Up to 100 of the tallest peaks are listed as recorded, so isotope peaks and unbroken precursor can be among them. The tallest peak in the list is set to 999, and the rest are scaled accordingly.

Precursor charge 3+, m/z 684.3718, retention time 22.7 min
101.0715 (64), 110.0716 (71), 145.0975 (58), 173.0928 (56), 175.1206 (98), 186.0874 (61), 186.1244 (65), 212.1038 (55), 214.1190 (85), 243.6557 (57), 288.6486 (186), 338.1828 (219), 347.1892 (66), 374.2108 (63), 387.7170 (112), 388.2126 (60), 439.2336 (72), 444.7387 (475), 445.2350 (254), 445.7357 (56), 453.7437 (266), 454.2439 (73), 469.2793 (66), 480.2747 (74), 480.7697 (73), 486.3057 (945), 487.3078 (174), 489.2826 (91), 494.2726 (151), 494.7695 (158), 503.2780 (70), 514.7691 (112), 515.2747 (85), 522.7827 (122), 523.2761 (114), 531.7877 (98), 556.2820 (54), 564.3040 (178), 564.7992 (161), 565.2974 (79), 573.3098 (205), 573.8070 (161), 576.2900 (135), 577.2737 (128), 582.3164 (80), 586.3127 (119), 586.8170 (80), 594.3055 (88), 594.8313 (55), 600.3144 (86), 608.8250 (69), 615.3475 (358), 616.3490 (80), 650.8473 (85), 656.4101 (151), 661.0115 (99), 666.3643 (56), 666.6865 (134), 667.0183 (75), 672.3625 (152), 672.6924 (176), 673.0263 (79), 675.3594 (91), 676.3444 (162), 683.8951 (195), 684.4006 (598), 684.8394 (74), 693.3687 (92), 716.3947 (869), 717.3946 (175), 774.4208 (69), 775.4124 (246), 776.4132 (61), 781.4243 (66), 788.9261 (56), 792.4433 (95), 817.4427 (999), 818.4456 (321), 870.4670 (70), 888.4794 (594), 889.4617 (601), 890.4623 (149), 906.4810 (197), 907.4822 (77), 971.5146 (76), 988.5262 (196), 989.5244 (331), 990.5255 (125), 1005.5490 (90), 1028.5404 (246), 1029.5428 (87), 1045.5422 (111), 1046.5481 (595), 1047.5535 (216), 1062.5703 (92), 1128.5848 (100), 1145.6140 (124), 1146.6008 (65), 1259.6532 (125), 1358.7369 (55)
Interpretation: QGATVHVVNVGTATTEPTIR
Certainty: very strong
PTMs: none | Theoretical neutral mass: 2050.0807 Da | Mass error: +6.3 ppm | Bonds covered: 13 of 19 | Organism: Cellulophaga lytica | Precursor neutral mass: 2050.094 Da | Order taken from the database: Q1-G2, A3-H6, P17-I19
Peak assignments: {"101.07": "a_1", "110.07": "Imm-H", "145.10": "internal AT-CO", "173.09": "internal AT", "175.12": "y_1", "186.09": "b_2", "186.12": "y_3-H2O 2+", "214.12": "internal VN", "243.66": "y_4 2+", "288.65": "b_6-H2O 2+", "338.18": "b_7-H2O 2+", "347.19": "b_7 2+", "387.72": "b_8-H2O 2+", "388.21": "b_8-NH3 2+", "439.23": "b_5-H2O", "444.74": "y_8 2+", "445.24": "b_9-NH3 2+", "445.74": "b_9-NH3 2+ iso1", "453.74": "b_9 2+", "454.24": "b_9 2+ iso1", "469.28": "y_4-NH3", "486.31": "y_4", "487.31": "y_4 iso1", "494.27": "b_10-H2O 2+", "494.77": "b_10-NH3 2+", "503.28": "b_10 2+", "514.77": "y_10-H2O 2+", "515.27": "y_10-H2O 2+ iso1", "522.78": "b_11-H2O 2+", "523.28": "b_11-NH3 2+", "531.79": "b_11 2+", "564.30": "y_11-H2O 2+", "573.31": "y_11 2+", "573.81": "y_11 2+ iso1", "576.29": "b_6-H2O", "577.27": "b_6-NH3", "582.32": "b_12 2+", "594.31": "b_6", "608.83": "b_13-H2O 2+", "615.35": "y_5", "616.35": "y_5 iso1", "675.36": "b_7-H2O", "676.34": "b_7-NH3", "693.37": "b_7", "716.39": "y_6", "717.39": "y_6 iso1", "774.42": "b_8-H2O", "775.41": "b_8-NH3", "776.41": "b_8-NH3 iso1", "788.93": "y_15-H2O 2+", "792.44": "b_8", "817.44": "y_7", "818.45": "y_7 iso1", "870.47": "y_8-H2O", "888.48": "y_8", "889.46": "b_9-NH3", "890.46": "b_9-NH3 iso1", "906.48": "b_9", "907.48": "b_9 iso1", "971.51": "y_9-H2O", "988.53": "b_10-NH3", "989.52": "y_9", "990.53": "y_9 iso1", "1005.55": "b_10", "1028.54": "y_10-H2O", "1029.54": "y_10-H2O iso1", "1045.54": "b_11-NH3", "1046.55": "y_10", "1047.55": "y_10 iso1", "1062.57": "b_11", "1128.58": "y_11-NH3", "1145.61": "y_11", "1146.60": "b_12-NH3", "1259.65": "y_12", "1358.74": "y_13"}

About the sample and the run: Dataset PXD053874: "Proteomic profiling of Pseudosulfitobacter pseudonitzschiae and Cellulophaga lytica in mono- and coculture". Organisms in this study: Cellulophaga lytica and Pseudosulfitobacter pseudonitzschiae. Experimental condition: material: cells from agar colonies; medium: RMAR agar (1.2% agar). Proteins were subjected to digestion with trypsin. Instrument used: Orbitrap Exploris 480. Fragmentation used: HCD.